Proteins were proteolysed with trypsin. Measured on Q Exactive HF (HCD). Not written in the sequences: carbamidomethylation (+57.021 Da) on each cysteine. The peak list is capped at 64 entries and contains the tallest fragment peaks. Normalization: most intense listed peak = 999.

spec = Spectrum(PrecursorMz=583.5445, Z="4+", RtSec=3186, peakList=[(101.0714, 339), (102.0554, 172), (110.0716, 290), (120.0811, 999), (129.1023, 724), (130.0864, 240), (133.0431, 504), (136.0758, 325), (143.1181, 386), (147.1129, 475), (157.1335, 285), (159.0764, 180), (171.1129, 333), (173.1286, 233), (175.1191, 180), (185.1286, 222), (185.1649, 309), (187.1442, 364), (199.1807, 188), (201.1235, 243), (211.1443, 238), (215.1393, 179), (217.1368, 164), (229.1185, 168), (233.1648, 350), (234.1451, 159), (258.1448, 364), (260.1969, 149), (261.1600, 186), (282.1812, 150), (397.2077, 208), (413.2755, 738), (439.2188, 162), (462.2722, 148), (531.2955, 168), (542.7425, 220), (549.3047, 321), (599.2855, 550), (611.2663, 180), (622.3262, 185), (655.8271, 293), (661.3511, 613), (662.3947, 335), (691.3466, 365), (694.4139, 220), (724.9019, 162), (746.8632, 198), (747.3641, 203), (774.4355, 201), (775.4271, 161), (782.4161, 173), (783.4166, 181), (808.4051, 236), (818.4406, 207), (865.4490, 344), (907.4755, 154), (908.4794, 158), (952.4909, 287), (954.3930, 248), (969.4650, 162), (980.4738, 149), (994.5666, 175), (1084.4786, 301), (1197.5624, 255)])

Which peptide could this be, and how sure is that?
KYGISLCQAILDETKGDYEK
Assignment confidence: high

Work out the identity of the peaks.
147.1129 is y1, 439.2188 is y3, 611.2663 is y5, 1084.4786 is y9, 542.7425 is y9^2+, 1197.5624 is y10, 599.2855 is y10^2+, 655.8271 is y11^2+, 691.3466 is y12^2+, 462.2722 is b4, 549.3047 is b5, 129.1023 is y1-H2O, 130.0864 is y1-NH3, 258.1448 is y2-H2O, 746.8632 is y13-NH3^2+, 531.2955 is b5-H2O, 101.0714 is imm Q, 102.0554 is imm E, 133.0431 is imm C(cam), 136.0758 is imm Y, 747.3641 is y13-NH3^2+ 13C

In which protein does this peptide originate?
Annexin A1 (Anxa1, P10107), residues 318 to 337.

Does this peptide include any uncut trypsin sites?
Yes, 2: after K1 and K15.

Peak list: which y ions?
y1, y3, y5, y9, y10, y11 and y12.